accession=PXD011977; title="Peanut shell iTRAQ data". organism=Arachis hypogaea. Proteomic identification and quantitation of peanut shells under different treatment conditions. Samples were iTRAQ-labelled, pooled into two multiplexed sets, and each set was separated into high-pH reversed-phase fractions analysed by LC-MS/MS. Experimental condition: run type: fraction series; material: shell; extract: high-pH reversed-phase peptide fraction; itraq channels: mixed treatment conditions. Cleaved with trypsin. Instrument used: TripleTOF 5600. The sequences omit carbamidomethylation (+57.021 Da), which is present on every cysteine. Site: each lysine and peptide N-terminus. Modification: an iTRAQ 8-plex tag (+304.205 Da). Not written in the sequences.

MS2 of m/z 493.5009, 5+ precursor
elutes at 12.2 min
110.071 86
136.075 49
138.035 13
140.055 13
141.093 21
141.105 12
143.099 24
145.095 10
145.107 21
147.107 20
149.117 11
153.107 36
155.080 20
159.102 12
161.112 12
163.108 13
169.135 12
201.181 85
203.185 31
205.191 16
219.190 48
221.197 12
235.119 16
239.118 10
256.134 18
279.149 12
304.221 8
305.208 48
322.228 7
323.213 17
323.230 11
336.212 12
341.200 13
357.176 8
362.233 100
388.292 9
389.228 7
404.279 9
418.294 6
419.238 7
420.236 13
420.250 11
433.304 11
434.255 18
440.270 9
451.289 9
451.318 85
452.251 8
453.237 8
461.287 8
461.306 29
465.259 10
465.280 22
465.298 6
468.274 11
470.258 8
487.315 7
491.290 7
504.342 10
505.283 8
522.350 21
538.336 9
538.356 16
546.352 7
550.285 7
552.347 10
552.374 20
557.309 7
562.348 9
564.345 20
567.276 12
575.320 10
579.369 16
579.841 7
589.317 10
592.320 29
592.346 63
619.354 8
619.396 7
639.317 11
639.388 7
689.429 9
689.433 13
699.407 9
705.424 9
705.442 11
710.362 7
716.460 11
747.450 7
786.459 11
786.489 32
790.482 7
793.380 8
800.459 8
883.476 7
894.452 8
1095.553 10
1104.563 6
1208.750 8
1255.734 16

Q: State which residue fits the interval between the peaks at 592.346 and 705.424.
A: Here the gap is 113.078, a match for leucine or isoleucine (L/I) with its residue mass of 113.084.

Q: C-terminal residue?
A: Lysine [K].

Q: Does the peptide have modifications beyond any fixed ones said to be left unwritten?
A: No modifications to list.

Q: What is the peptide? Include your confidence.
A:
#1 GMVLAKPGTITPHTK (prob. 0.98)

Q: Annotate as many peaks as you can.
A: 362.23 b1+, 110.07 imm(H), 451.32 y1+, 592.35 b3+, 786.49 y4+, 465.28 a2+, 564.35 a3+, 552.37 y2+, 1255.73 y9+, 336.21 y3-H2O++, 433.30 y1-H2O+, 689.43 y3+, 705.42 b4+, 619.35 y9-H2O++, 1208.75 b6+, 470.26 internal PGTIT, 579.84 y8++

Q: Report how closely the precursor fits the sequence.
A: That is an error of -5.3 ppm, since the calculated m/z is 493.5035.

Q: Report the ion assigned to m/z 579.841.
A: The ion at m/z 579.841 is y8++, corresponding to the last 8 residues (GTITPHTK), charge 2+.

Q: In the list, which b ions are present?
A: b1, b3, b4 and b6.